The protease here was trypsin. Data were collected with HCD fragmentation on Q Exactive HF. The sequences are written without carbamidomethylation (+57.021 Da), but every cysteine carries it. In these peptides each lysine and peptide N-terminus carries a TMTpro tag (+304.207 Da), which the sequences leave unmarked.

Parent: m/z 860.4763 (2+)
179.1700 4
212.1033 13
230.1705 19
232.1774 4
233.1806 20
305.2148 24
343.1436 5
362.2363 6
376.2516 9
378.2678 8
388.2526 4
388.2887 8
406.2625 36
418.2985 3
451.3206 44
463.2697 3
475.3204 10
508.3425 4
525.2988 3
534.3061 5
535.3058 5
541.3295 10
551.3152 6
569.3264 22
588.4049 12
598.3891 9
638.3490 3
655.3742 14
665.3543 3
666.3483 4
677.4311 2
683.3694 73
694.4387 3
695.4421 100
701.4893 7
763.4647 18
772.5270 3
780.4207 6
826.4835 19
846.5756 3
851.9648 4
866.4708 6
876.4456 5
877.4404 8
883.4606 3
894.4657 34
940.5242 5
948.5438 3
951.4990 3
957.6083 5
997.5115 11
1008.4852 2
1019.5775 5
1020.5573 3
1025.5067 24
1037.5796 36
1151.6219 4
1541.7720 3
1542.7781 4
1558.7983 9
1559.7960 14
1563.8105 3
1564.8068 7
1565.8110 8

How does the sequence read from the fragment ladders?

In neutral form, the 2+ precursor at m/z 860.4763 has a mass of 1718.938 Da.

We read the y series from the C-terminus, starting from water plus a proton (19.018):
y1 451.3206: +432.3028 = K(+304.21)
y2 598.3891: +147.0685 = F
y3 695.4421: +97.0530 = P
y4 826.4835: +131.0414 = M
y5 940.5242: +114.0407 = N
y6 1037.5796: +97.0554 = P
y7 1151.6219: +114.0423 = N
Between the last y ion and the whole peptide (MH+): 568.32 = perhaps T + Y, after taking off the terminal +304.21 (order unknown)

The b ions, taken from the N-terminus, build up from a proton (1.007):
b1 406.2625: +405.2552 = T with the terminal +304.21
b2 569.3264: +163.0639 = Y
b3 683.3694: +114.0430 = N
b4 780.4207: +97.0513 = P
b5 894.4657: +114.0450 = N
b6 1025.5067: +131.0410 = M
From: last b ion; to: whole peptide (MH+ - H2O); difference: 676.43 = an unread stretch

Peptide matched to the spectrum: TYNPNMPFK, computed mass 1718.931 Da.

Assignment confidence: secure
Matched peaks:
212.1033,internal NP
305.2148,cleaved tag
343.1436,internal PNM
378.2678,a1
406.2625,b1
451.3206,y1
541.3295,a2
551.3152,b2-H2O
569.3264,b2
598.3891,y2
655.3742,a3
665.3543,b3-H2O
666.3483,b3-NH3
677.4311,y3-H2O
683.3694,b3
695.4421,y3
780.4207,b4
826.4835,y4
851.9648,prec-NH3^2+
866.4708,a5
877.4404,b5-NH3
894.4657,b5
940.5242,y5
997.5115,a6
1008.4852,b6-NH3
1020.5573,y6-NH3
1025.5067,b6
1037.5796,y6
1151.6219,y7